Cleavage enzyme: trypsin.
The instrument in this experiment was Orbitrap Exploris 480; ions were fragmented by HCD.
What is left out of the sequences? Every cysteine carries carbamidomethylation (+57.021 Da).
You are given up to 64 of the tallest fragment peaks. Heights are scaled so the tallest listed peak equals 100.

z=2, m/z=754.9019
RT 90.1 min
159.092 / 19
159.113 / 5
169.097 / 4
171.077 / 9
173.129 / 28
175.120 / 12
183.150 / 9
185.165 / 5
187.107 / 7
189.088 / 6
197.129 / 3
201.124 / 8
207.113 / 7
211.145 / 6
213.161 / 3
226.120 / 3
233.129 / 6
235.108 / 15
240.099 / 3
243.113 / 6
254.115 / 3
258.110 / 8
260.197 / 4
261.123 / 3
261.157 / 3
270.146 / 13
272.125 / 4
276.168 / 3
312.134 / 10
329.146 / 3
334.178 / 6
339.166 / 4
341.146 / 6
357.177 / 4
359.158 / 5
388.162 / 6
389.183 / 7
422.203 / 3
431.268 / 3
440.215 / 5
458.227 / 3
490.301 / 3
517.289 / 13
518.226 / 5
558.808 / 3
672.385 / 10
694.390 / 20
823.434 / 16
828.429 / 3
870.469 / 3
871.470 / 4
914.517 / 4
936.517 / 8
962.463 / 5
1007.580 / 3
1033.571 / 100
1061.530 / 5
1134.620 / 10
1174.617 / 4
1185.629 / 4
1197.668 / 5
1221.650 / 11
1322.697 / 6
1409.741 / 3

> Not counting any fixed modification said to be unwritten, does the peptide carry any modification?
No, none to report.

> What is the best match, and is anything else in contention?
VSTSTPLEGFTLTR [very high, 99%]

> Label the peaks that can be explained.
175.120 → y1 +R
276.168 → y2 +T
490.301 → y4 +TL
694.390 → y6 +GF
823.434 → y7 +E
936.517 → y8 +L
1033.571 → y9 +P
517.289 → y9^2
1134.620 → y10 +T
1221.650 → y11 +S
1322.697 → y12 +T
1409.741 → y13 +S
187.107 → b2 +VS
558.808 → y10-H2O^2
169.097 → b2-H2O
270.146 → b3-H2O
357.177 → b4-H2O
458.227 → b5-H2O
159.113 → a2
171.077 → ST-H2O internal
183.150 → PL-CO internal
189.088 → ST internal
211.145 → PL internal

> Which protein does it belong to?
Tenascin-like protein (A0A8R2R139), residues 1345 to 1358; the same sequence is also encoded elsewhere (other genes: 8).